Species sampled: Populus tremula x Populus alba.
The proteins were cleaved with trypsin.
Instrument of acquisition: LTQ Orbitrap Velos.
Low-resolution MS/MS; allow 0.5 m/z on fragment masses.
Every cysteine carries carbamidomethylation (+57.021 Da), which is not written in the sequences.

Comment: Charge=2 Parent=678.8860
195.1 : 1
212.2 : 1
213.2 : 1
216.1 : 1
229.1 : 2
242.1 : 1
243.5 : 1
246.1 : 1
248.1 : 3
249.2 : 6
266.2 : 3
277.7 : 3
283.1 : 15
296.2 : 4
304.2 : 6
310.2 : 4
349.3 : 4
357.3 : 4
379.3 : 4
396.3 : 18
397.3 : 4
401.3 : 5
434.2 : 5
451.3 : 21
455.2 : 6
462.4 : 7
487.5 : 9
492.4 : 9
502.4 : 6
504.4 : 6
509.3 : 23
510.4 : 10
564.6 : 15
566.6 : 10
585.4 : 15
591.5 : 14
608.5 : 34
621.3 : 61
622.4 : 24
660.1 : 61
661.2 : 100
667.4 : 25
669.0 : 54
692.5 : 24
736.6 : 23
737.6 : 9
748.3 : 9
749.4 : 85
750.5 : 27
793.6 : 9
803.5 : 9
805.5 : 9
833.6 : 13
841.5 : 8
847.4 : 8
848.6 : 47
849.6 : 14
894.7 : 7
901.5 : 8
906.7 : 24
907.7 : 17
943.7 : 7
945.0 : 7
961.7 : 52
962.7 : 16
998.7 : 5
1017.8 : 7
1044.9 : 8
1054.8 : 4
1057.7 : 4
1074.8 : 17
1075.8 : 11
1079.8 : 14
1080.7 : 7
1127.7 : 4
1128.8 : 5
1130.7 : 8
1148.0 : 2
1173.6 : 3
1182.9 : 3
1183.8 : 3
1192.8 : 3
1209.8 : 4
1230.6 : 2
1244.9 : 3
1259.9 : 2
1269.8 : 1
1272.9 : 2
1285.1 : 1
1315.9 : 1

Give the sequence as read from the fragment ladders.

Precursor m/z 678.8860, charge 2+, neutral mass 1355.757 Da.

The y ladder begins at 19.018 (water plus a proton) and is read from the C-terminus:
y2 304.2: +285.2 = perhaps E + R, or V + W (order unknown)
y3 451.3: +147.1 = F
y5 621.3: +170.0 = perhaps A + V, or G + L/I (order unknown)
y6 692.5: +71.2 = A
y7 749.4: +56.9 = G
y8 848.6: +99.2 = V
y9 961.7: +113.1 = L/I
y10 1074.8: +113.1 = L/I
The whole peptide (MH+) lies 282.0 above the last y ion, matching a gap of unknown composition

In the b series, reading runs from the N-terminus and begins at a proton (1.007):
b2 212.2: +211.2 = perhaps N + P (order unknown)
b3 283.1: +70.9 = A
b4 396.3: +113.2 = L/I
b5 509.3: +113.0 = L/I
b6 608.5: +99.2 = V
b? 736.6: +128.1 = perhaps K/Q, or A + G (order unknown)
b? 793.6: +57.0 = G
b? 906.7: +113.1 = L/I
b? 1182.9: +276.2 = perhaps E + F, or E + M(+15.99), or L/I + Y (order unknown)
How far from the last b ion to MH+ minus water? 155.9 = R

From b 1182.9, y 304.2 and the neutral mass: 129.3 = E

Sequence with mass gaps: [gap 211.2]ALLVGAGLFER. L = Leu or Ile.

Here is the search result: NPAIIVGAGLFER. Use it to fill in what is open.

211.2: NP, 211.096 by calculation
Calculated mass 1355.756 Da; observed 1355.757 Da.

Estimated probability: 99%
Fragment assignments:
195.1,b2-NH3
212.2,b2
266.2,b3-NH3
283.1,b3
304.2,y2
379.3,b4-NH3
396.3,b4
397.3,b4 isotope
434.2,y3-NH3
451.3,y3
492.4,b5-NH3
509.3,b5
510.4,b5 isotope
564.6,y4 or y11-H2O++
591.5,b6-NH3
608.5,b6
621.3,y5
622.4,y5 isotope
692.5,y6
736.6,b8
737.6,b8 isotope
749.4,y7
750.5,y7 isotope
793.6,b9
848.6,y8
849.6,y8 isotope
906.7,b10
907.7,b10 isotope
943.7,y9-H2O
961.7,y9
962.7,y9 isotope
1057.7,y10-NH3
1074.8,y10
1075.8,y10 isotope
1127.7,y11-H2O
1128.8,y11-NH3
1182.9,b12
1183.8,b12 isotope